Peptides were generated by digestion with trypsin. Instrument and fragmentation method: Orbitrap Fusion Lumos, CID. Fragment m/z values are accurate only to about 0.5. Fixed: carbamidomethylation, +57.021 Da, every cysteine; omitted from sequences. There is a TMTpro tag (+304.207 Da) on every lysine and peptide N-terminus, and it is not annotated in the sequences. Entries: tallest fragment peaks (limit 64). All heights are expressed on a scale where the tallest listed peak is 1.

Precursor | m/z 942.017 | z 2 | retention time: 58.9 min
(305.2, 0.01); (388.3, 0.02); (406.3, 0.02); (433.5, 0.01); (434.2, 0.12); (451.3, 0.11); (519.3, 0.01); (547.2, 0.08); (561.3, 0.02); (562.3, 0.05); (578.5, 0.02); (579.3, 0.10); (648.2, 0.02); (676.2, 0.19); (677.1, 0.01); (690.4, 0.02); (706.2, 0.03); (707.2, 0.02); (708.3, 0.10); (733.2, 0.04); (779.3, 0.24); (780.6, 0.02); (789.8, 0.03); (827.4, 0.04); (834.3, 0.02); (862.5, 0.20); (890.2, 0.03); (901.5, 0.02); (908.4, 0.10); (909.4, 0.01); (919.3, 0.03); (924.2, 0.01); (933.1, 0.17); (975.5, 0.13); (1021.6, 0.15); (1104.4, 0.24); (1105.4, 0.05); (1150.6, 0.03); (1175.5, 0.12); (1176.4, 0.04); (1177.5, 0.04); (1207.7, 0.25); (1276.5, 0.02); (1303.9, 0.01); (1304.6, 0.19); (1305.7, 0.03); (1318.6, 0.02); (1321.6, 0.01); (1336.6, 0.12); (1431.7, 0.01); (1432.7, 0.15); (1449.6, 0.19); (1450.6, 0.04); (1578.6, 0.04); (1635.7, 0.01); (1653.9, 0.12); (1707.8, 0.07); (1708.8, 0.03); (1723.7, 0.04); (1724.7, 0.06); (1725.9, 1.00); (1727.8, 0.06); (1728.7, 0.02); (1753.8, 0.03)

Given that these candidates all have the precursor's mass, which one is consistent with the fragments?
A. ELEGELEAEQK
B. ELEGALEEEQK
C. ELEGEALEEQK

Option A. b and y ions with a match: 20 for A, 14 for B and 17 for C.

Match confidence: very high
Annotated peaks: 406.3 a1 | 434.2 b1 | 451.3 y1 | 519.3 a2 | 547.2 b2 | 562.3 y2-NH3 | 579.3 y2 | 648.2 a3 | 676.2 b3 | 677.1 b3 M+1 | 708.3 y3 | 733.2 b4 | 779.3 y4 | 862.5 b5 | 890.2 y5-H2O | 908.4 y5 | 909.4 y5 M+1 | 933.1 prec-H2O++ | 975.5 b6 | 1021.6 y6 | 1104.4 b7 | 1105.4 b7 M+1 | 1150.6 y7 | 1175.5 b8 | 1176.4 b8 M+1 | 1207.7 y8 | 1304.6 b9 | 1305.7 b9 M+1 | 1318.6 y9-H2O | 1336.6 y9 | 1431.7 y10-H2O | 1432.7 b10 or y10-NH3 | 1449.6 y10 | 1450.6 y10 M+1